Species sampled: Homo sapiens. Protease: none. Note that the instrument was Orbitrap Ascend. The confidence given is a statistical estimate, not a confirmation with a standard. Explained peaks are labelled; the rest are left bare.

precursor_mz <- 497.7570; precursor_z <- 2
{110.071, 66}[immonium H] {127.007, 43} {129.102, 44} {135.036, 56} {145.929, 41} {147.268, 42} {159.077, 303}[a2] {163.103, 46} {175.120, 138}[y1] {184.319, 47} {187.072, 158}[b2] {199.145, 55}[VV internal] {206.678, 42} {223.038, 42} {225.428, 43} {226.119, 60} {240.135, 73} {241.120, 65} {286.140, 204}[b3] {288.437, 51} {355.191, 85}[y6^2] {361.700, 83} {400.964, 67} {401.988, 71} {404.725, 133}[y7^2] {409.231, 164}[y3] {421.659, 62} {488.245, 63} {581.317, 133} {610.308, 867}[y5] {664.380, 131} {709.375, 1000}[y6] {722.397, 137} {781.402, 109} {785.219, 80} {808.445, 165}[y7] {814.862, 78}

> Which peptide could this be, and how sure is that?
DAVVNSPHR, confident, 99%

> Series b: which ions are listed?
b2 and b3.

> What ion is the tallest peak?
The m/z 709.375 peak is y6, meaning the last 6 residues (VNSPHR), charge 1+.

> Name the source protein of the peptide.
Solute carrier family 25 member 32 (SLC25A32, Q9H2D1), residues 153 to 161.

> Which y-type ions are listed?
y1, y3, y5, y6 and y7.